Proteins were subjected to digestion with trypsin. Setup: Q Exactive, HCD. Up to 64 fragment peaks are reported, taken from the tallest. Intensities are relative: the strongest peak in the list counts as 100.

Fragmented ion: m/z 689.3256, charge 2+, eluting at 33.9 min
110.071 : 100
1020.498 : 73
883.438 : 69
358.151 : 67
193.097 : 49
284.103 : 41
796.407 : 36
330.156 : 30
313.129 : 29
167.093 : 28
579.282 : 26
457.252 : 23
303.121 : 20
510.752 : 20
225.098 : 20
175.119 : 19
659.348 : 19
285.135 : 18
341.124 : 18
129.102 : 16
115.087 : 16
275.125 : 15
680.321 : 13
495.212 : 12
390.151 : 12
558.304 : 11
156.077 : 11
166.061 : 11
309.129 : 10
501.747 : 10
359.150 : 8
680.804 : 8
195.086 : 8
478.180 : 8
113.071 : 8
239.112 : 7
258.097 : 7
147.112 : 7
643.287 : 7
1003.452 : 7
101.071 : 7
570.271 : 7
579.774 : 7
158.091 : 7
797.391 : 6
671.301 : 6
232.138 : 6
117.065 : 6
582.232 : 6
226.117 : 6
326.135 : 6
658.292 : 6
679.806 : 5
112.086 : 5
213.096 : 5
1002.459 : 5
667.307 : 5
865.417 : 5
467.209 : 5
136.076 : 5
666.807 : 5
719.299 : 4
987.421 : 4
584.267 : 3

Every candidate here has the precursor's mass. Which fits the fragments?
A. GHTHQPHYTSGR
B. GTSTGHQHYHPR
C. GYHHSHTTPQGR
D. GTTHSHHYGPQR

Which one? C, GYHHSHTTPQGR.

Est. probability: 0.99
Marked peaks: 110.071 immonium H; 1020.498 y9; 883.438 y8; 358.151 b3; 193.097 a2; 796.407 y7; 330.156 a3; 579.282 y10++; 457.252 y4; 510.752 y9++; 225.098 internal HS; 175.119 y1; 659.348 y6; 275.125 internal HH; 680.321 prec-H2O++; 495.212 b4; 558.304 y5; 501.747 y9-H2O++; 680.804 prec-NH3++; 239.112 internal HT; 101.071 immonium Q; 570.271 y10-H2O++; 158.091 y1-NH3; 232.138 y2; 226.117 internal PQ; 112.086 immonium R-NH3; 136.076 immonium Y; 719.299 b6